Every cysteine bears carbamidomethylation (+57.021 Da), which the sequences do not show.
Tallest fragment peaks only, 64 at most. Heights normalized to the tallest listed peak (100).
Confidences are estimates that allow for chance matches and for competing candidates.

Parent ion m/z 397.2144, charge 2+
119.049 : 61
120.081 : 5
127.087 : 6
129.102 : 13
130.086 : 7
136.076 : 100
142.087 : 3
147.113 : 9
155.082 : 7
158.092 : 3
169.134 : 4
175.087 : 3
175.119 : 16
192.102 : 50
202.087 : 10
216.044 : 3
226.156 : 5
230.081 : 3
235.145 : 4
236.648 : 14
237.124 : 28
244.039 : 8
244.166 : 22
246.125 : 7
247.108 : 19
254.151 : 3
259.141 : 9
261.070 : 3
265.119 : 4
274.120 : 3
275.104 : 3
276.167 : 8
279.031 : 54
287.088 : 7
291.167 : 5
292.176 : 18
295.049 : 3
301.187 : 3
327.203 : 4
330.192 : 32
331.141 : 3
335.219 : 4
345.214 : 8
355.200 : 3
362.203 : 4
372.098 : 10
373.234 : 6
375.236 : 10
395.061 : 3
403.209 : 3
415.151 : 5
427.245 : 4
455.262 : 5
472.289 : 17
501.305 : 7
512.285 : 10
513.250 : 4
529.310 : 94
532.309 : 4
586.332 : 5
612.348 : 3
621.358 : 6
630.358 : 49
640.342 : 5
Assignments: 136.076 = imm(Y) | 529.310 = y5 | 630.358 = y6 | 237.124 = a2 | 247.108 = b2-H2O | 472.289 = y4 | 175.119 = y1 | 236.648 = y4++ | 375.236 = y3 | 512.285 = y5-NH3 | 259.141 = y2-NH3 | 276.167 = y2 | 155.082 = internal-GP | 127.087 = internal-GP-CO | 455.262 = y4-NH3 | 265.119 = b2 | 612.348 = y6-H2O | 355.200 = internal-TGPV | 254.151 = internal-GPV | 158.092 = y1-NH3
Interpretation: YTGPVTR [firm]
PTMs: none; Formula: C35H56N10O11; Calculated mass: 792.4130 Da; Error: +1.6 ppm; Backbone bonds with an ion: 6 of 6; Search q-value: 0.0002; Protein match: Small ribosomal subunit protein uS4 (rpsD, P9WH35); Position in protein: 4-10

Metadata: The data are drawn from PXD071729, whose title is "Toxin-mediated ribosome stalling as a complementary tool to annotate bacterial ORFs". Material from Mycobacterium tuberculosis H37Rv was analysed. enzyme=trypsin. Mass spectrometer used: Orbitrap Eclipse.